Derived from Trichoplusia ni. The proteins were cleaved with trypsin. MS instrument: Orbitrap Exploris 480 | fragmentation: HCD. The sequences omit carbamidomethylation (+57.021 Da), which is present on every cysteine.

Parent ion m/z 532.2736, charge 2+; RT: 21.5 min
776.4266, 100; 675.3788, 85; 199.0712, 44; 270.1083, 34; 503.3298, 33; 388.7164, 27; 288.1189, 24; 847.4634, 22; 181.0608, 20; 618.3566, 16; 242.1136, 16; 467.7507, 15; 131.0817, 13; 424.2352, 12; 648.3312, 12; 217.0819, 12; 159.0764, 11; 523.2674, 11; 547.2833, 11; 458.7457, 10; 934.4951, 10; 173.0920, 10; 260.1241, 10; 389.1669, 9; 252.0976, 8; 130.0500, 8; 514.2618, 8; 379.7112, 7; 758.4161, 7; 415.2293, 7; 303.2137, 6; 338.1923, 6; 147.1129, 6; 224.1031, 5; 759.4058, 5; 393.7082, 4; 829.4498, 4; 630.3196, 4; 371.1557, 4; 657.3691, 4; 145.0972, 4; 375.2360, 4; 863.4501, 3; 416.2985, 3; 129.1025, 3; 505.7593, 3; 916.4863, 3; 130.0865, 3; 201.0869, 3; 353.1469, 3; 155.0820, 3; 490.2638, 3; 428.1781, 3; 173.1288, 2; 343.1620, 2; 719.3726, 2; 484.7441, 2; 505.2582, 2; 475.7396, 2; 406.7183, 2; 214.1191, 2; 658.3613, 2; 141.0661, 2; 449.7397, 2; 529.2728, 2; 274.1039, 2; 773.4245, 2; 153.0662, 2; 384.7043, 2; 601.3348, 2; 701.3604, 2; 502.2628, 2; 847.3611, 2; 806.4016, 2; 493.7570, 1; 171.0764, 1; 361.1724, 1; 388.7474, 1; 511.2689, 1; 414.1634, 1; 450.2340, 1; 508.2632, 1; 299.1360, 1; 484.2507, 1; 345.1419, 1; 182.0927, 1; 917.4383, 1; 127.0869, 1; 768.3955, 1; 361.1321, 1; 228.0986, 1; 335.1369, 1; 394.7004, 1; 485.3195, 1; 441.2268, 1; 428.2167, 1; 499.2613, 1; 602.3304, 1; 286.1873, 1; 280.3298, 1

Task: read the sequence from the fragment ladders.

The precursor sits at m/z 532.2736 with charge 2+, so the neutral mass is 1062.533 Da.

y ions read from the C-terminal end; the starting point is water plus a proton (19.018):
y1 147.1129: +128.0951 = K
y2 303.2137: +156.1008 = R
y3 416.2985: +113.0848 = L/I
y4 503.3298: +87.0313 = S
y5 618.3566: +115.0268 = D
y6 675.3788: +57.0222 = G
y7 776.4266: +101.0478 = T
y8 847.4634: +71.0368 = A
y9 934.4951: +87.0317 = S
Step from the final y ion to the whole peptide (MH+): 129.04 = possibly E

Here is the b series, read from the N-terminus and starting from a proton (1.007):
b1 130.0500: +129.0427 = possibly E
b2 217.0819: +87.0319 = S
b3 288.1189: +71.0370 = A
b4 389.1669: +101.0480 = T
b ion 917.4383: +528.2714 = a gap of unknown composition
What is left from the last b ion to MH+ less water: 128.09 = K

From these steps alone: [129.0427 Da]SATGDSLRK. L is written for L/I.

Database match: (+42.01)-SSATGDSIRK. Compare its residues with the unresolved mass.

129.0427: (+42.01)-S, 129.043 by calculation
Peptide mass: 1062.531 Da (calculated).

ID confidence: near certain
Peaks accounted for:
129.10  y_1-H2O
130.05  b_1
130.09  y_1-NH3
131.08  internal-SA-CO
141.07  internal-SA-H2O
145.10  internal-AT-CO
147.11  y_1
155.08  internal-AT-H2O
159.08  internal-SA
173.09  internal-AT
199.07  b_2-H2O
217.08  b_2
260.12  a_3
270.11  b_3-H2O
274.10  internal-TGD
286.19  y_2-NH3
288.12  b_3
303.21  y_2
338.19  y_6^2
345.14  internal-ATGD
361.17  a_4
371.16  b_4-H2O
379.71  y_7-H2O^2
388.72  y_7^2
389.17  b_4
415.23  y_8-H2O^2
416.30  y_3
424.24  y_8^2
428.18  b_5-H2O
458.75  y_9-H2O^2
467.75  y_9^2
485.32  y_4-H2O
503.33  y_4
523.27  parent-H2O^2
601.33  y_5-NH3
618.36  y_5
657.37  y_6-H2O
675.38  y_6
758.42  y_7-H2O
759.41  y_7-NH3
776.43  y_7
829.45  y_8-H2O
847.46  y_8
916.49  y_9-H2O
917.44  b_9
934.50  y_9